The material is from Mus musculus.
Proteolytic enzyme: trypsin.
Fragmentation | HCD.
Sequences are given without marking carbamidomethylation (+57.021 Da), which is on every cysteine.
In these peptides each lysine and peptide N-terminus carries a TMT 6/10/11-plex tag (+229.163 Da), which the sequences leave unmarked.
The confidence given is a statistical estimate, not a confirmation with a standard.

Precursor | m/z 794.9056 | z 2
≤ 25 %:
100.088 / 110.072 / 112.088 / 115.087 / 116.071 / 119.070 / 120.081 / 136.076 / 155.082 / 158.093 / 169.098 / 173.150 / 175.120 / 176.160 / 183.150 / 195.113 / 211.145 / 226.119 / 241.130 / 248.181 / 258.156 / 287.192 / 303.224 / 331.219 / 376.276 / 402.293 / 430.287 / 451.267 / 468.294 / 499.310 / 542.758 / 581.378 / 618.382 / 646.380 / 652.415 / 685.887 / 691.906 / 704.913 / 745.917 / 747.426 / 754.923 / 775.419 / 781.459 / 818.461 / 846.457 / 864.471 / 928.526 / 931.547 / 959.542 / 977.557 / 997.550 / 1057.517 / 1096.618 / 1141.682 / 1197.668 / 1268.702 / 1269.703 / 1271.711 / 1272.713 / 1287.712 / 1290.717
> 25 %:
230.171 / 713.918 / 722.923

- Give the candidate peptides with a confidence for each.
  {"TVS[Phospho]FEALPIM[Oxidation]R": "high, 99%"}

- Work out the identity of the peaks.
  230.171	cleaved tag
175.120	y1
331.219	b1
959.542	b7-H3PO4
846.457	b6-H3PO4
468.294	y4-CH4SO
652.415	y6-CH4SO
775.419	b5-H3PO4
499.310	b3-H3PO4
303.224	a1
430.287	b2
928.526	y8-CH4SO
745.917	precursor-H3PO4++
158.093	y1-NH3
120.081	imm(F)
112.088	imm(R-NH3)
646.380	b4-H3PO4
258.156	y2-CH4SO
1057.517	b7
402.293	a2
581.378	y5-CH4SO
781.459	y7-CH4SO

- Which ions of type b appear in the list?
  b1, b2 and b7.

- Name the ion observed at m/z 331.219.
  m/z 331.219 is identified as b1, representing the first residue (T), charge 1+.

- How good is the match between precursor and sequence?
  Theoretical m/z 794.9040; mass error +2.0 ppm.

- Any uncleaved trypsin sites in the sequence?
  Missed cleavages: none.